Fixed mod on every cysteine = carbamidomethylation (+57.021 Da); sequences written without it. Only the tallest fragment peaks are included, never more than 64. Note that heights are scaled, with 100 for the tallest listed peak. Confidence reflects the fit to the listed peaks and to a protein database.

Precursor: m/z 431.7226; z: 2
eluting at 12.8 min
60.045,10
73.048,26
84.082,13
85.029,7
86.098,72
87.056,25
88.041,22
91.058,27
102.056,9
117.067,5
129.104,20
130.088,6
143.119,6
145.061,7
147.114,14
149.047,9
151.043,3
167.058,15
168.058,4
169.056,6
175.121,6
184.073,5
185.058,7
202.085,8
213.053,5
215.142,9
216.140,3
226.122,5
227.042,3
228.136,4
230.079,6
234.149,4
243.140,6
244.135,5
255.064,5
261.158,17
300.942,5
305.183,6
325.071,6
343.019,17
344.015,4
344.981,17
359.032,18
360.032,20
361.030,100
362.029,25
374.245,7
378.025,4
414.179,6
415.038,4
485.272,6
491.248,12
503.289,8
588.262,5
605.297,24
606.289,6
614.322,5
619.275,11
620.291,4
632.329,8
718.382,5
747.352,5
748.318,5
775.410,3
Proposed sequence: SGLNGEASK
Reliability: probable
Modified residues: none
Calculated mass: 861.4192 Da
Precursor mass error: +13.2 ppm
Matched intensity: 33%
Organism: Homo sapiens
Observed mass: 861.431 Da
Termini: one end was not made by the enzyme
Order not fixed by the main ion series: G5-E6
Peak annotations:
| m/z | ion |
|---|---|
| 86.10 | imm L/I |
| 87.06 | imm N |
| 605.30 | y6 |
| 129.10 | y1-H2O |
| 147.11 | y1 |
| 84.08 | imm K-NH3 |
| 491.25 | y5 |
| 60.05 | a1 |
| 102.06 | imm E |
| 145.06 | b2 |
| 130.09 | y1-NH3 |
| 305.18 | y3 |
| 117.07 | a2 |
| 718.38 | y7 |
| 588.26 | y6-NH3 |
| 234.15 | y2 |
| 216.14 | y2-H2O |
| 775.41 | y8 |

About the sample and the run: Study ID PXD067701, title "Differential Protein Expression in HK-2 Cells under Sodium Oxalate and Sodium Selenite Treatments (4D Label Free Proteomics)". This one is from Homo sapiens. Conditions of this sample: strain: HK-2; material: cells. Enzyme: trypsin. Peptides were fragmented with HCD and the spectra were recorded on Q Exactive.